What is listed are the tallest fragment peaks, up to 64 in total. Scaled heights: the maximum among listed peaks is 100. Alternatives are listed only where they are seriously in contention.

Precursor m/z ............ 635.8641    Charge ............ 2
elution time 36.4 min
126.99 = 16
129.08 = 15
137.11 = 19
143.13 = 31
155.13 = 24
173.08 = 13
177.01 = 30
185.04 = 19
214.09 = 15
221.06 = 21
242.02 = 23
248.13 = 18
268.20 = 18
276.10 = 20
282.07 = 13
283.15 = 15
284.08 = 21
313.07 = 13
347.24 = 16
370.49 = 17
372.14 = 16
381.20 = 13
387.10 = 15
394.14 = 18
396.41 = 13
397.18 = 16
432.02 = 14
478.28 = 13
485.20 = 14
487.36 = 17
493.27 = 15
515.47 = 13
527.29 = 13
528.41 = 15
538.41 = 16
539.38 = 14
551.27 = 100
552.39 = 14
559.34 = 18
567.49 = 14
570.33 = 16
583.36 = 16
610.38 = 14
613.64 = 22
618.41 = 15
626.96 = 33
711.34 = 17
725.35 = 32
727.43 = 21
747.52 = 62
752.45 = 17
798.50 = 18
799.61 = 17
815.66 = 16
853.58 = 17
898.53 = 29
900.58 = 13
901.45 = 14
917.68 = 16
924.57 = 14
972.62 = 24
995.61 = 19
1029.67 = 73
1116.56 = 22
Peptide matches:
1) IQGPQPVPGEIK(+8.01) - high
Elemental formula: C51[13C]6H95N13[15N]2O17
Mass error: -2.8 ppm
Explained intensity: 37%
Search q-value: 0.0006
Taxon: Homo sapiens
Precursor neutral mass: 1269.714 Da
Marked peaks:
m/z 137.11: y1-H2O
m/z 155.13: y1
m/z 214.09: a2
m/z 242.02: b2
m/z 268.20: y2
m/z 282.07: b3-NH3
m/z 396.41: b4
m/z 397.18: y3
m/z 515.47: y10^2+
m/z 551.27: y5
m/z 552.39: y5 iso1
m/z 626.96: parent-H2O^2+
m/z 747.52: y7
m/z 972.62: y9
m/z 1029.67: y10
m/z 1116.56: b11

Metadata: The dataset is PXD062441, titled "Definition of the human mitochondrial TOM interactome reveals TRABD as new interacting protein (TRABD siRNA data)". Sample species: Homo sapiens. Recorded for this sample: strain: HEK293 Flp-In T-REx; material: whole cell lysate; medium: SILAC DMEM high glucose with 10% dialyzed FBS; time: 72 h after siRNA transfection; silac mix: TRABD siRNA versus non-targeting siRNA. Protease for the digest: trypsin. Recorded with HCD fragmentation (instrument: Orbitrap Ascend). Low-resolution MS/MS; allow 0.5 m/z on fragment masses.